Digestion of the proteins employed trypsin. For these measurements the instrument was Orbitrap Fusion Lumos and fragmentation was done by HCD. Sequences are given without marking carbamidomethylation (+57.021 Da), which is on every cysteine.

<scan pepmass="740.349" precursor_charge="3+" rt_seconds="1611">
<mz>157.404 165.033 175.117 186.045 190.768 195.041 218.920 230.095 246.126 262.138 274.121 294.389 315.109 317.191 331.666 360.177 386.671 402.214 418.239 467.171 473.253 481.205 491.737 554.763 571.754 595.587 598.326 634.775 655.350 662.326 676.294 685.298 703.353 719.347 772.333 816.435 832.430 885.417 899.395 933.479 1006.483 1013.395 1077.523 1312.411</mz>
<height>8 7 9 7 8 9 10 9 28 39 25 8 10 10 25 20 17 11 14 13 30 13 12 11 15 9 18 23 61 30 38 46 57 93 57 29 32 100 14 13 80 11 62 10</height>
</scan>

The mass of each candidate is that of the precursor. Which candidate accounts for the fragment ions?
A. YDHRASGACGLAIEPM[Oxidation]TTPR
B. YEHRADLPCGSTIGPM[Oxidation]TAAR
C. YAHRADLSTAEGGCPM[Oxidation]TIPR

B = YEHRADLPCGSTIGPM[Oxidation]TAAR.

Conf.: 99%
Assigned peaks: 175.117: y1, 315.109: internal PCG, 317.191: y3, 331.666: y6²⁺, 360.177: y7²⁺, 386.671: b6²⁺, 418.239: y4, 491.737: b8²⁺, 571.754: b9²⁺, 598.326: y6-CH4SO, 634.775: b11-H2O²⁺, 655.350: y7-CH4SO, 662.326: y6, 685.298: b12-H2O²⁺, 719.347: y7, 772.333: b6, 832.430: y8, 885.417: b7, 933.479: y9, 1077.523: y11
Probable second peptide in the scan: CLKAPILSDSSCK, charge 2, m/z 739.87; its peaks: 274.121: b2, 402.214: b3, 473.253: b4, 481.205: y4, 1006.483: y9